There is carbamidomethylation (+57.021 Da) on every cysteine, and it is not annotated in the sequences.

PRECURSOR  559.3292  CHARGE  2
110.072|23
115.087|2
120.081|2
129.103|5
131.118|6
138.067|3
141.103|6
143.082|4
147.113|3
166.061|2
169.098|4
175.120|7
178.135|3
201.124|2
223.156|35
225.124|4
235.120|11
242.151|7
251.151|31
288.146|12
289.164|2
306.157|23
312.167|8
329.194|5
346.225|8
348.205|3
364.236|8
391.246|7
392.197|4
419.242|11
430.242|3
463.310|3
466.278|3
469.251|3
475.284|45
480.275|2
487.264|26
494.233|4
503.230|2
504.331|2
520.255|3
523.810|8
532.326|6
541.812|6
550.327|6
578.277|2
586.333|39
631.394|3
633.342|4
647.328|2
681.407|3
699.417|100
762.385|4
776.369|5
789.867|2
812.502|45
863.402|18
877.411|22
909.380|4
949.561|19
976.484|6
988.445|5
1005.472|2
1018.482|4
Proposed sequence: APHIIVGTPGR, 99%
Modifications: none
Formula: C50H84N16O13
Calculated mass: 1116.6404 Da
Protein: Eukaryotic initiation factor 4A-I (EIF4A1, P60842)
Residues: 151-161
Observed mass: 1116.644 Da
Explained peaks: 110.072: immonium H | 141.103: a2+ | 169.098: b2+ | 175.120: y1+ | 223.156: internal-HI-CO | 235.120: internal-PH | 251.151: internal-HI | 288.146: b3-H2O+ | 306.157: b3+ | 312.167: y3-NH3+ | 329.194: y3+ | 348.205: internal-PHI | 364.236: internal-HII | 391.246: a4+ | 419.242: b4+ | 430.242: y4+ | 466.278: y9-H2O++ | 469.251: y5-H2O+ | 475.284: y9++ | 487.264: y5+ | 504.331: a5+ | 523.810: y10++ | 532.326: b5+ | 550.327: precursor-H2O++ | 586.333: y6+ | 631.394: b6+ | 681.407: y7-H2O+ | 699.417: y7+ | 812.502: y8+ | 949.561: y9+
Probable co-eluting peptide: AALSEEELEK [z=2] - 143.082: b2+ | 147.113: y1+ | 647.328: y5+ | 776.369: y6+ | 863.402: y7+ | 976.484: y8+

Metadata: The sample was prepared from Homo sapiens. Fragmentation method: HCD.